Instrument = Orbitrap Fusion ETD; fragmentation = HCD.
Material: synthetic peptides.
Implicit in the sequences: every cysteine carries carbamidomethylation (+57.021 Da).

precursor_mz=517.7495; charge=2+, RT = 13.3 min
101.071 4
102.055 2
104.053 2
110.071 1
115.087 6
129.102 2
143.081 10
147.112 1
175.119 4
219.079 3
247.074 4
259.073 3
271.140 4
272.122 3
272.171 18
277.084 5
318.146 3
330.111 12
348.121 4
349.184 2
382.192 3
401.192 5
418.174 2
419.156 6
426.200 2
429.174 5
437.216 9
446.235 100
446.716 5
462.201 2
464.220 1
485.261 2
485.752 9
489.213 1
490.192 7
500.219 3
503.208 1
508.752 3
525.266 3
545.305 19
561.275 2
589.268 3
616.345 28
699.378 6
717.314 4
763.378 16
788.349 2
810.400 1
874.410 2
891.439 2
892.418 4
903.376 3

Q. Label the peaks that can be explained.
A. 175.119 (y1 +R) | 349.184 (y3 +SS) | 446.235 (y4 +P) | 545.305 (y5 +V) | 616.345 (y6 +A) | 763.378 (y7 +M[Oxidation]) | 382.192 (y7++) | 892.418 (y8 +Q[Deamidated]) | 446.716 (y8++) | 143.081 (b2 +AA) | 272.122 (b3 +Q[Deamidated]) | 419.156 (b4 +M[Oxidation]) | 490.192 (b5 +A) | 589.268 (b6 +V) | 699.378 (y7-CH4SO) | 874.410 (y8-H2O) | 426.200 (b5-CH4SO) | 525.266 (b6-CH4SO) | 115.087 (a2) | 462.201 (a5) | 561.275 (a6) | 485.752 (precursor-CH4SO++) | 508.752 (precursor-H2O++) | 219.079 (int(M[Oxidation]A)) | 277.084 (int(Q[Deamidated]M[Oxidation])) | 318.146 (int(M[Oxidation]AV)) | 348.121 (int(AQ[Deamidated]M[Oxidation])) | 104.053 (M immonium)

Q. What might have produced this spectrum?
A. AAQ[Deamidated]M[Oxidation]AVPSSR 99%

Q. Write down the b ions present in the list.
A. b2, b3, b4, b5 and b6.

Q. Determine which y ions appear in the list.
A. y1, y3, y4, y5, y6, y7 and y8.

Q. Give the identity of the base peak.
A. m/z 446.235, ion y4, the last 4 residues (PSSR), charge 1+.